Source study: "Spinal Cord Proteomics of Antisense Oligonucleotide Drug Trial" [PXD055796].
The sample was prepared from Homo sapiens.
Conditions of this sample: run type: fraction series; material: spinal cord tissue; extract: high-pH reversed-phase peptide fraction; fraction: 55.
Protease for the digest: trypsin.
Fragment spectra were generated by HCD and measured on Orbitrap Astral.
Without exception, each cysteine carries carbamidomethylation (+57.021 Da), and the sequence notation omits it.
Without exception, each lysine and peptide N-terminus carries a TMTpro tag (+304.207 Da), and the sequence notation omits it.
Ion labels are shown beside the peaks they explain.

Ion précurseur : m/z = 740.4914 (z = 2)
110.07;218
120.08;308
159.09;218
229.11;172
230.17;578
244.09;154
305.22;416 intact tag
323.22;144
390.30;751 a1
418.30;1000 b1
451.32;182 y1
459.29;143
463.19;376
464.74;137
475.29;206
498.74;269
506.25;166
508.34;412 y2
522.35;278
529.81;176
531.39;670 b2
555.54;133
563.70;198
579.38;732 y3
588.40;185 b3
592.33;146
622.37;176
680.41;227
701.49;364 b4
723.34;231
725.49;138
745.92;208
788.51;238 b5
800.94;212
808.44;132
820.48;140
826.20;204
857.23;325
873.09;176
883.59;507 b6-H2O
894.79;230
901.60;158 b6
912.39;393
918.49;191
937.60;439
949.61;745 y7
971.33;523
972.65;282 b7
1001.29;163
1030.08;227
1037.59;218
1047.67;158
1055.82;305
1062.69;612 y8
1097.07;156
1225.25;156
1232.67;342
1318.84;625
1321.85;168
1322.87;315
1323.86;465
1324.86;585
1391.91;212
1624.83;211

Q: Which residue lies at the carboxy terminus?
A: Lysine, symbol K.

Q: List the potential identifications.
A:
  LLGLSLAGK [0.99]

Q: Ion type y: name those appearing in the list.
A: y1, y2, y3, y7 and y8.

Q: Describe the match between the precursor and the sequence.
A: The m/z calculates to 740.4913, so the error is +0.1 ppm.

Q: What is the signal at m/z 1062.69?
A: m/z 1062.69, ion y8, the last 8 residues (LGLSLAGK), charge 1+.

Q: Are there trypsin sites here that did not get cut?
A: No missed sites.